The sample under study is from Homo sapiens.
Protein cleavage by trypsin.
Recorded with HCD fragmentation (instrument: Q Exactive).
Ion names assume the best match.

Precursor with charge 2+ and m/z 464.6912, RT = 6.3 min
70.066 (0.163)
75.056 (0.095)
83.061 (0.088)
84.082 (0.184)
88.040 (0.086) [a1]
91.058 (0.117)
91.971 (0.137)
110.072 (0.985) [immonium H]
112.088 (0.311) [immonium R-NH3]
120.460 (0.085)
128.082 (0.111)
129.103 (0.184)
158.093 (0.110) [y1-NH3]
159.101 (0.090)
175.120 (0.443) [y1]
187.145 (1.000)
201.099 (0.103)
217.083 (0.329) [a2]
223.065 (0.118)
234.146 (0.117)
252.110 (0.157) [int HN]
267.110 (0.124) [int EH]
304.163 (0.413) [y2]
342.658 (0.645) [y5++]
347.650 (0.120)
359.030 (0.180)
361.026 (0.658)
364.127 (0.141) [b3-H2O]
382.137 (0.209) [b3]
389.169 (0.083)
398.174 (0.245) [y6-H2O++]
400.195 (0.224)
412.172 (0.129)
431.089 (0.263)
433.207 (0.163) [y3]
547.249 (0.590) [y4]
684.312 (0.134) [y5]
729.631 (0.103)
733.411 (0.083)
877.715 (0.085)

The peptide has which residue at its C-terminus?
Arginine (R).

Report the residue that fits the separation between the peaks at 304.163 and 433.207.
Gap of 129.044 observed, consistent with residue mass 129.043 for glutamate (E).

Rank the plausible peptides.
{"DEHNEER": "90%"}

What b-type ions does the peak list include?
b3.

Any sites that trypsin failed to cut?
No, none.